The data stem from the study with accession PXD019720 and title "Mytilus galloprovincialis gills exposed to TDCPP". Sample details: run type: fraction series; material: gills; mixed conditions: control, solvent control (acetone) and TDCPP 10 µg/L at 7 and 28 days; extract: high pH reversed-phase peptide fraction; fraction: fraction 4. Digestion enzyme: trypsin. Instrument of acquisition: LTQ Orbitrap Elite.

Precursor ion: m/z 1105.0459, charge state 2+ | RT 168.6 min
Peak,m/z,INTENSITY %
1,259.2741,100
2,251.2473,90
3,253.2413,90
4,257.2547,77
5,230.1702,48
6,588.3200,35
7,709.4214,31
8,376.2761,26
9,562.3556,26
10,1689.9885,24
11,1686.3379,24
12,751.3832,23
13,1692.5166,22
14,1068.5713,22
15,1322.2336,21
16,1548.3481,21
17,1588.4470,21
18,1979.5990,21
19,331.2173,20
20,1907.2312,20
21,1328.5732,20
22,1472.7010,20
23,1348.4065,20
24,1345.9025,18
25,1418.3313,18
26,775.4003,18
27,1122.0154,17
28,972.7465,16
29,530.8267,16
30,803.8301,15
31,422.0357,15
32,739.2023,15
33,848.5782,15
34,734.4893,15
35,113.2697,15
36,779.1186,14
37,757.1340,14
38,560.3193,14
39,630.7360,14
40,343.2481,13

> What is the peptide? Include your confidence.
(+229.16)-TQEYFDEGEATFWK(+229.16) (firm, 99%)

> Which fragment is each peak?
y1	376.28
y2	562.36
y3	709.42
b1	331.22
b3	588.32
b4	751.38
a3	560.32
cleaved tag	230.17

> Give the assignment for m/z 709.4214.
m/z 709.4214, ion y3, the last 3 residues (FWK), charge 1+.

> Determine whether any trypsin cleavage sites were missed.
Zero missed sites.

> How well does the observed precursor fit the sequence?
m/z calculated: 1105.0463. Resulting error: -0.4 ppm.